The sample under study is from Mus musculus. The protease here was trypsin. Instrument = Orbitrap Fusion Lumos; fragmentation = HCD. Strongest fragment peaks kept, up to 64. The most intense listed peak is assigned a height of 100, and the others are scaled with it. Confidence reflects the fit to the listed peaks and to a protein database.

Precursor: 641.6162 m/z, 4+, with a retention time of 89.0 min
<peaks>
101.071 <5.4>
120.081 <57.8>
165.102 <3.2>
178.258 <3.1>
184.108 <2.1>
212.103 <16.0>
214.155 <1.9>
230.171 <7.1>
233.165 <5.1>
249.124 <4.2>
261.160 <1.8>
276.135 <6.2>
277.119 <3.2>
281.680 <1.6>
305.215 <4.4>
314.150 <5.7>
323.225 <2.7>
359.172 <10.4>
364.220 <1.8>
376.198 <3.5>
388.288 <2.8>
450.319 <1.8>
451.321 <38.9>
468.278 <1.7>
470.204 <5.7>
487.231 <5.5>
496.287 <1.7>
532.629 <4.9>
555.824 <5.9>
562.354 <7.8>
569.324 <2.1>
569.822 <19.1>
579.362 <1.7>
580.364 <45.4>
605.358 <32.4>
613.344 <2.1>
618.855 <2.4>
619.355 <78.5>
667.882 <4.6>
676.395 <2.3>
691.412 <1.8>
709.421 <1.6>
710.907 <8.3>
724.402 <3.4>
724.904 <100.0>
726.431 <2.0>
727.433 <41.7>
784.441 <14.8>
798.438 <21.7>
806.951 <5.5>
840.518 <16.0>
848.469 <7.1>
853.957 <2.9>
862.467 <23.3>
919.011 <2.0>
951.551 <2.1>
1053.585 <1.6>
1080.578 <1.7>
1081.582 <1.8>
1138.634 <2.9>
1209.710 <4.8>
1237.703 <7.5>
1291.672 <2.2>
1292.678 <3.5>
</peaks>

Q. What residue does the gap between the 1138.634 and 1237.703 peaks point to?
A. Subtraction gives 99.069, which matches the residue mass of valine (V) (99.068).

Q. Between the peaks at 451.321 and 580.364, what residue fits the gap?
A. Observed difference: 129.043. Matching residue: glutamate (E). Residue mass: 129.043.

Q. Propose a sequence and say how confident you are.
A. (tmtpro)-YVRPGGGFVPNFQLFEK(tmtpro) (99%)

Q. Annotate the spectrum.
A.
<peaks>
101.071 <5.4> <Q immonium>
120.081 <57.8> <F immonium>
165.102 <3.2> <n/a>
178.258 <3.1> <n/a>
184.108 <2.1> <internal-PN-28>
212.103 <16.0> <internal-PN>
214.155 <1.9> <n/a>
230.171 <7.1> <n/a>
233.165 <5.1> <internal-LF-28>
249.124 <4.2> <internal-FE-28>
261.160 <1.8> <internal-LF>
276.135 <6.2> <internal-FQ>
277.119 <3.2> <internal-FE>
281.680 <1.6> <y2-18^2>
305.215 <4.4> <cleaved tag>
314.150 <5.7> <n/a>
323.225 <2.7> <n/a>
359.172 <10.4> <internal-PNF>
364.220 <1.8> <y3^2>
376.198 <3.5> <n/a>
388.288 <2.8> <n/a>
450.319 <1.8> <n/a>
451.321 <38.9> <y1>
468.278 <1.7> <b1>
470.204 <5.7> <n/a>
487.231 <5.5> <internal-PNFQ>
496.287 <1.7> <b7^2>
532.629 <4.9> <n/a>
555.824 <5.9> <n/a>
562.354 <7.8> <y2-18>
569.324 <2.1> <n/a>
569.822 <19.1> <b8^2>
579.362 <1.7> <n/a>
580.364 <45.4> <y2>
605.358 <32.4> <n/a>
613.344 <2.1> <n/a>
618.855 <2.4> <n/a>
619.355 <78.5> <b9^2>
667.882 <4.6> <b10^2>
676.395 <2.3> <n/a>
691.412 <1.8> <n/a>
709.421 <1.6> <y3-18>
710.907 <8.3> <n/a>
724.402 <3.4> <n/a>
724.904 <100.0> <b11^2>
726.431 <2.0> <n/a>
727.433 <41.7> <y3>
784.441 <14.8> <n/a>
798.438 <21.7> <b12^2>
806.951 <5.5> <n/a>
840.518 <16.0> <y4>
848.469 <7.1> <n/a>
853.957 <2.9> <b13-17^2>
862.467 <23.3> <b13^2>
919.011 <2.0> <b14^2>
951.551 <2.1> <y5-17>
1053.585 <1.6> <n/a>
1080.578 <1.7> <n/a>
1081.582 <1.8> <n/a>
1138.634 <2.9> <b8>
1209.710 <4.8> <a9>
1237.703 <7.5> <b9>
1291.672 <2.2> <n/a>
1292.678 <3.5> <n/a>
</peaks>

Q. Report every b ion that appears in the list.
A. b1, b7, b8, b9, b10, b11, b12, b13 and b14.

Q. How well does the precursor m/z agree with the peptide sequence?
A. The error is +4.4 ppm relative to the theoretical m/z of 641.6134.

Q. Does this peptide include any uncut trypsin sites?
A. There are none.

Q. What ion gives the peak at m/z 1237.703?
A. The peak at m/z 1237.703 is b9: the first 9 residues (YVRPGGGFV), charge 1+.